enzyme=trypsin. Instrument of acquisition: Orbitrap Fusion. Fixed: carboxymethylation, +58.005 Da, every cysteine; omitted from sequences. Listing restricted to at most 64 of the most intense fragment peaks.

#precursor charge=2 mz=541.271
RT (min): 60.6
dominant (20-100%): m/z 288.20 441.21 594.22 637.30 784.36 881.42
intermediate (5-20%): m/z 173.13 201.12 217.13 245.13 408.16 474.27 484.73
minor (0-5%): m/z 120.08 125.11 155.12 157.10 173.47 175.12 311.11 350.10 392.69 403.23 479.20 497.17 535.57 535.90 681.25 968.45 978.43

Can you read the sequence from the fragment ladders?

Precursor (2+) at m/z 541.271: neutral mass 1080.527 Da.

y ladder from the C-terminus, baseline water + proton = 19.018:
y1 175.12: +156.10 = R
y2 288.20: +113.08 = L/I
y3 403.23: +115.03 = D
y4 474.27: +71.04 = A
y5 637.30: +163.03 = M(+31.99)
y6 784.36: +147.06 = F
y7 881.42: +97.06 = P
y8 968.45: +87.03 = S
The whole peptide (MH+) lies 113.08 above the last y ion, matching L/I

Peptide matched to the spectrum: LSPFM[Dioxidation]ADIR, computed mass 1080.527 Da. These steps cannot tell L from I.

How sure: 0.90
Explained peaks:
  175.12 y1
  288.20 y2
  403.23 y3
  474.27 y4
  637.30 y5
  784.36 y6
  392.69 y6^2
  881.42 y7
  441.21 y7^2
  968.45 y8
  484.73 y8^2
  201.12 b2
  173.13 a2
  217.13 int. PF-CO
  245.13 int. PF
  311.11 int. FM[Dioxidation]
  350.10 int. M[Dioxidation]AD
  408.16 int. PFM[Dioxidation]
  479.20 int. PFM[Dioxidation]A
  497.17 int. FM[Dioxidation]AD
  594.22 int. PFM[Dioxidation]AD
  120.08 immonium F